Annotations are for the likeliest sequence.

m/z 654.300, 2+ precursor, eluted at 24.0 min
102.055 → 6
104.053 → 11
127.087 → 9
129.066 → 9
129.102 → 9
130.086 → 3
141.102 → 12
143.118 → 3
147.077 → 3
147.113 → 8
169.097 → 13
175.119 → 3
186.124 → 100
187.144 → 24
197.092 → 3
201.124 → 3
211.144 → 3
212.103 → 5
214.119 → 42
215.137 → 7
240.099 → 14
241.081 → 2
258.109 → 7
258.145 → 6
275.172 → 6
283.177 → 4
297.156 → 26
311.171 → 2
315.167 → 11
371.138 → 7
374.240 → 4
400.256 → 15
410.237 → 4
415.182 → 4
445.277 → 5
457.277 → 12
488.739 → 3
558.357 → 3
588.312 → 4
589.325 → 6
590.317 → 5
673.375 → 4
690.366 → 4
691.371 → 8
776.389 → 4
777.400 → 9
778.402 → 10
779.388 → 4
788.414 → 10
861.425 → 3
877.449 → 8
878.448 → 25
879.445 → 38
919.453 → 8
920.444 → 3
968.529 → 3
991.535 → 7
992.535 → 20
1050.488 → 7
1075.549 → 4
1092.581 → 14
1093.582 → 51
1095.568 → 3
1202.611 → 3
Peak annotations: a(1) = 102.055, immonium M = 104.053, y(1)-H2O = 129.102, y(1)-NH3 = 130.086, y(1) = 147.113, b(2)-H2O = 240.099, b(2)-NH3 = 241.081, b(2) = 258.109, y(2)-NH3 = 258.145, y(2) = 275.172, b(3)-H2O = 371.138, y(3) = 374.240, y(4) = 445.277, y(5) = 558.357, y(7) = 788.414, y(8) = 919.453, y(9) = 1050.488
Top candidate: EQMMDDIAVQK
Match confidence: 0.90
Modified residues: none
Share of listed intensity explained: 17%
Bond coverage: 8 of 10
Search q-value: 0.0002
Organism: Anaerostipes caccae
Measured neutral mass: 1306.585 Da
Likely co-fragmented peptide: NVTITSTMGPGVK (2+, m/z 652.85): b(2) = 214.119, b(3) = 315.167, y(4) = 400.256, y(5) = 457.277, y(9) = 877.449

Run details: Species in the dataset: Anaerostipes caccae and Pseudoramibacter alactolyticus. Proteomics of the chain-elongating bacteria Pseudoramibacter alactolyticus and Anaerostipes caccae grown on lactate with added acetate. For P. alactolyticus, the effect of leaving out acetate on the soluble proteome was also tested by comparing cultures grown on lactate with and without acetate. The digestion used trypsin. Instrument = Q Exactive; fragmentation = HCD.